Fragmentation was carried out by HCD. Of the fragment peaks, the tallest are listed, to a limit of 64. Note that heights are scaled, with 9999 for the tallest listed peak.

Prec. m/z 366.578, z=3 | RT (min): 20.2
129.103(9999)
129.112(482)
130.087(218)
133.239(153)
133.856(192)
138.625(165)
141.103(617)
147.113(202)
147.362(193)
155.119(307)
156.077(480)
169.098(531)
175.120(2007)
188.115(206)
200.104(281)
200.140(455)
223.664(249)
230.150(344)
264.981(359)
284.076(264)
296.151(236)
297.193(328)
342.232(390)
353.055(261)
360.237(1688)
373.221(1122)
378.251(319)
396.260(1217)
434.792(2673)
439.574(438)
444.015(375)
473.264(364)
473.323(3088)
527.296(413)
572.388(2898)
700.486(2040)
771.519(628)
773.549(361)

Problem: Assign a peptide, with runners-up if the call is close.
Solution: TKPAKVLGKR - 99%

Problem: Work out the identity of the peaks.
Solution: 473.323 = y(4), 572.388 = y(5), 434.792 = y(8)(2+), 700.486 = y(6), 175.120 = y(1), 360.237 = y(3), 396.260 = int. PAKV, 771.519 = y(7), 141.103 = int. PA-28, 169.098 = int. PA, 200.140 = int. AK, 342.232 = y(6)-17(2+), 230.150 = b(2), 297.193 = int. KPA